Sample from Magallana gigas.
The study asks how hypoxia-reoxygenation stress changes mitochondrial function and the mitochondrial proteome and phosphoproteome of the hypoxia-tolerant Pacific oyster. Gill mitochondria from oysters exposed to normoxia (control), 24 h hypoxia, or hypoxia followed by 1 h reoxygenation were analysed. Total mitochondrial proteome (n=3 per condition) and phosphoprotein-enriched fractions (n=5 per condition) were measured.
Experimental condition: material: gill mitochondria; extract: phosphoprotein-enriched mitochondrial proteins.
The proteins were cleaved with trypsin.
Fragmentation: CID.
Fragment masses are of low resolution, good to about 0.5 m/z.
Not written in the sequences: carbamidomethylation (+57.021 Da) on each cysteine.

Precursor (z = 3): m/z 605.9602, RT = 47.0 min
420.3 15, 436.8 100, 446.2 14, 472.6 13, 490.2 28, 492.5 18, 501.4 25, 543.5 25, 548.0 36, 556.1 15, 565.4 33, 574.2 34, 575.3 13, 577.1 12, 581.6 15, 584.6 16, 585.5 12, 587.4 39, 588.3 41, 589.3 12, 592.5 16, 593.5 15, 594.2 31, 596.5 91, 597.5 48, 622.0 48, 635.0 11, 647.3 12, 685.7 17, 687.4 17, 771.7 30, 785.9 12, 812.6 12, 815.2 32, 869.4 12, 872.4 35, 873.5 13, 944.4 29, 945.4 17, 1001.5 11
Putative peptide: SSAAEQLQEPQVQGSEK
Assignment confidence: almost certain, 99%
Could also be: none found
PTMs: none
Calculated mass: 1814.8646 Da
Precursor error: -3.2 ppm
Explained intensity: 54%
Bond coverage: 9 of 16
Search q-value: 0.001
Neutral mass: 1814.859 Da
Cleavage: one end was not made by the enzyme
Residues the ladder does not order: S1-A3, A4-E5, P10-Q11, G14-K17
Peak assignments:
420.3 15 "y4", 436.8 100 "y8 2+", 446.2 14 "b5", 472.6 13 "b9 2+", 490.2 28 "n/a", 492.5 18 "n/a", 501.4 25 "y9 2+", 543.5 25 "n/a", 548.0 36 "y5", 556.1 15 "b6-H2O or y10-H2O 2+", 565.4 33 "y10 2+", 574.2 34 "b6", 575.3 13 "b6 iso1", 577.1 12 "n/a", 581.6 15 "n/a", 584.6 16 "n/a", 585.5 12 "n/a", 587.4 39 "n/a", 588.3 41 "n/a", 589.3 12 "n/a", 592.5 16 "n/a", 593.5 15 "n/a", 594.2 31 "n/a", 596.5 91 "n/a", 597.5 48 "n/a", 622.0 48 "y11 2+", 635.0 11 "b12 2+", 647.3 12 "y6", 685.7 17 "y12 2+", 687.4 17 "b7", 771.7 30 "n/a", 785.9 12 "y14 2+", 812.6 12 "n/a", 815.2 32 "b8", 869.4 12 "n/a", 872.4 35 "y8", 873.5 13 "y8 iso1", 944.4 29 "b9", 945.4 17 "b9 iso1", 1001.5 11 "y9"